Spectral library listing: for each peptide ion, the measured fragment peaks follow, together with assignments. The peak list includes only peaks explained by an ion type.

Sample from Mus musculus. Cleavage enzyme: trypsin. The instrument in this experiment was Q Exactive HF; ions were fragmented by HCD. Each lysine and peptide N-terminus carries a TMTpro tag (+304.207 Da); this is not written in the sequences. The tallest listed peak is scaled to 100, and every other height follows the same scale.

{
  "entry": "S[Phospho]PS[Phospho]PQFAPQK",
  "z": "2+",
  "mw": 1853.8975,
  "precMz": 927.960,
  "Mz": [305.21,451.32,579.38,676.43,747.47,1119.65],
  "abundance": [37,100,7,63,13,5],
  "annotation": ["intact tag","y1","y2","y3","y4","y7"]
}
Estimated probability: 95%

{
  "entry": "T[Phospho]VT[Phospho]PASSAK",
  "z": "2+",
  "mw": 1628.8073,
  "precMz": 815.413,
  "Mz": [305.21,451.32,487.32,505.33,522.36,609.39,668.33,678.41,696.42,767.46,846.50,864.51,947.55,1046.62],
  "abundance": [37,74,51,6,38,33,33,8,47,15,15,100,16,9],
  "annotation": ["intact tag","y1","b2-H3PO4","y2-NH3","y2","y3","b3-H3PO4","y4-H2O","y4","y5","y6-H2O","y6","y7-H3PO4","y8-H3PO4"]
}
Estimated probability: 99%

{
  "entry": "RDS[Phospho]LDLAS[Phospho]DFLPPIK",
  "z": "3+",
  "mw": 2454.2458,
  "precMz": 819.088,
  "Mz": [120.08,183.15,195.11,211.14,288.68,305.21,308.20,323.19,331.23,379.73,379.76,437.24,451.32,477.23,486.23,493.78,529.30,542.77,564.41,576.34,578.29,645.36,661.46,670.32,758.45,758.51,873.48],
  "abundance": [12,23,5,7,8,18,7,12,15,10,40,38,100,5,34,9,9,11,33,12,12,7,71,21,5,95,19],
  "annotation": ["immonium F","int. LP-CO","int. PP","int. LP","b2++","intact tag","int. LPP","b3-H3PO4++","y3++","b4-H3PO4++","y4++","b5-H3PO4++","y1","b5-H2O++","b5++","b6-H3PO4++","b7-H3PO4++","b6++","y2","b2","b7++","b3-H3PO4","y3","b9-H3PO4++","b4-H3PO4","y4","b5-H3PO4"]
}
Estimated probability: 99%